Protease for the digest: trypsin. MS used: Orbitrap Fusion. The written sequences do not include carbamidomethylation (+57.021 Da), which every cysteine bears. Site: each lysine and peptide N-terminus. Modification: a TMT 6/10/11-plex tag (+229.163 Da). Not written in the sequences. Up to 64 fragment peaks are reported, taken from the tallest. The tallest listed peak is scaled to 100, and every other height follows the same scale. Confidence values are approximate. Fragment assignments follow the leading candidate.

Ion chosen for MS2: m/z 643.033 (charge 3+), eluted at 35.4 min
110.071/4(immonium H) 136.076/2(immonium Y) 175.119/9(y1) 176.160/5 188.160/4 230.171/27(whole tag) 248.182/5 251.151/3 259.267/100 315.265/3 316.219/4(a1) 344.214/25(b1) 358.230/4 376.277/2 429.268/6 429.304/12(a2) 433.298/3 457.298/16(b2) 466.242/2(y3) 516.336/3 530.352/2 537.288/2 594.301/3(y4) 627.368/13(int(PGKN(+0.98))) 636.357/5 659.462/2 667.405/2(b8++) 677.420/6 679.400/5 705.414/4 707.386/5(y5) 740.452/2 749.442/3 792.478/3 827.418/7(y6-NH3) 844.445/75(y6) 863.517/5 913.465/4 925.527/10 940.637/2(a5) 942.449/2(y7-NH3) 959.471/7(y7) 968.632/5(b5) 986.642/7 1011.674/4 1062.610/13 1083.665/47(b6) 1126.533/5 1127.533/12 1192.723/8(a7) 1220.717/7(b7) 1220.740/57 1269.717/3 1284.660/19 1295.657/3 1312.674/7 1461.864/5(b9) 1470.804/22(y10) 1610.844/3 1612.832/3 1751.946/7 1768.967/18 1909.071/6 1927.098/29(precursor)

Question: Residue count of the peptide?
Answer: 12 residues.

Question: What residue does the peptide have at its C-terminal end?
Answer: R, that is, arginine.

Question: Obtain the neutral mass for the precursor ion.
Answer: A neutral mass of 1926.077 Da follows from (m/z − 1.00728) × 3.

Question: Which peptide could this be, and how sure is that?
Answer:
1) NIPGKN(+0.98)HLQQYR	0.99

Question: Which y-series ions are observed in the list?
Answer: y1, y3, y4, y5, y6, y7 and y10.

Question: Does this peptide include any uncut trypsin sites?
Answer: The sequence shows 1: after K5.

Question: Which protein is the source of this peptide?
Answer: Spore photoproduct lyase (splB, P37956), residues 47 to 58.

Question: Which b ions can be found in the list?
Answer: b1, b2, b5, b6, b7, b8 and b9.